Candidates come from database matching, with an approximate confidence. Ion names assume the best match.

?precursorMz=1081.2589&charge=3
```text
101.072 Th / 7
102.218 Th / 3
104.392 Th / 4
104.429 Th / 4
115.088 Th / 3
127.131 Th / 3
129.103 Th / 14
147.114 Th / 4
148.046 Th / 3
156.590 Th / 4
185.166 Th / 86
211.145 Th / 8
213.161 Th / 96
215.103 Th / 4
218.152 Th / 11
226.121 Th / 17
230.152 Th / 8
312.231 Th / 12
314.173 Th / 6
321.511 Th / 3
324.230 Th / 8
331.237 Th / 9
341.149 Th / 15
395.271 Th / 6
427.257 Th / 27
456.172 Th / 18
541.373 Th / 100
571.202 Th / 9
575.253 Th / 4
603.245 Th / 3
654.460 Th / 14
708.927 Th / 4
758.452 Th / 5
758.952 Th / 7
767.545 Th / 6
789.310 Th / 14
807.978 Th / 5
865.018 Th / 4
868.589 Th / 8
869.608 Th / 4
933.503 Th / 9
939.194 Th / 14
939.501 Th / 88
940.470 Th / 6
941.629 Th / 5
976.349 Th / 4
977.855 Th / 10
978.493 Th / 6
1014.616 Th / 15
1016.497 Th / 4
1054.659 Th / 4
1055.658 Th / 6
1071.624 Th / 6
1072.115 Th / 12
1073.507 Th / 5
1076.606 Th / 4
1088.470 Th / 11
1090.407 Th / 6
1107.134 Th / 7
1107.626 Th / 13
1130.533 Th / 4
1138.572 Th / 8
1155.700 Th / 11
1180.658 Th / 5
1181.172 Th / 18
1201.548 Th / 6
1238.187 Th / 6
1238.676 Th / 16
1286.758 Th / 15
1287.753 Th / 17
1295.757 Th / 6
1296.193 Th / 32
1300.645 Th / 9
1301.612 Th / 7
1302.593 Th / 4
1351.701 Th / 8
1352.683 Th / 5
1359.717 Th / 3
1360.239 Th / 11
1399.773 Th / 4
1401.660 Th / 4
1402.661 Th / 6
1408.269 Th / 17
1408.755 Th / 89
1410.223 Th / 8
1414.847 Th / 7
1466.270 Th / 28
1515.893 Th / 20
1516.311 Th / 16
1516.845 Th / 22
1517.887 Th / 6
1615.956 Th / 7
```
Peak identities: 147.114 = y1, 218.152 = y2, 331.237 = y3, 541.373 = y5, 654.460 = y6, 767.545 = y7, 868.589 = y8, 1054.659 = y10, 1155.700 = y11, 1286.758 = y12, 1414.847 = y13, 1515.893 = y14, 758.452 = y14++, 807.978 = y15++, 1071.624 = y20++, 1107.134 = y21++, 1180.658 = y22++, 1238.187 = y23++, 1359.717 = y25++, 1408.269 = y26++, 213.161 = b2, 312.231 = b3, 427.257 = b4, 978.493 = b18++, 129.103 = y1-H2O, 185.166 = a2, 211.145 = internal IP, 215.103 = internal VD, 226.121 = internal PQ, 230.152 = internal TK, 314.173 = internal VVD, 324.230 = internal LIP, 341.149 = internal DPQ, 395.271 = internal PLIA, 603.245 = internal PQDDF, 101.072 = Imm-Q, 758.952 = y14++ 13C, 1107.626 = y21++ 13C, 1287.753 = y12 13C
Best match: LVVDPQDDFADGEILVTKMTDATLIPLIAK (confident)
Modifications: none
Theoretical neutral mass: 3240.7203 Da
Cleavages seen: 21 of 29
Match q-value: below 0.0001
Taxon: Acididesulfobacillus acetoxydans
Residues the ladder does not order: L1-V2, Q6-D7, D11-L15, D21-A22, P26-L27

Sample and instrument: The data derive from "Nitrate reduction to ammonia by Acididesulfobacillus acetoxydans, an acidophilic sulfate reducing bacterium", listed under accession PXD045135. The biological material was derived from Acididesulfobacillus acetoxydans. Recorded for this sample: strain: DSM 29876; material: cells; medium: anoxic basal medium with glycerol and yeast extract; time: mid-exponential phase; treatment: sulfate as electron acceptor (20 mM sulfate). Proteolysis was carried out with trypsin. For these measurements the instrument was Orbitrap Exploris 480 and fragmentation was done by HCD.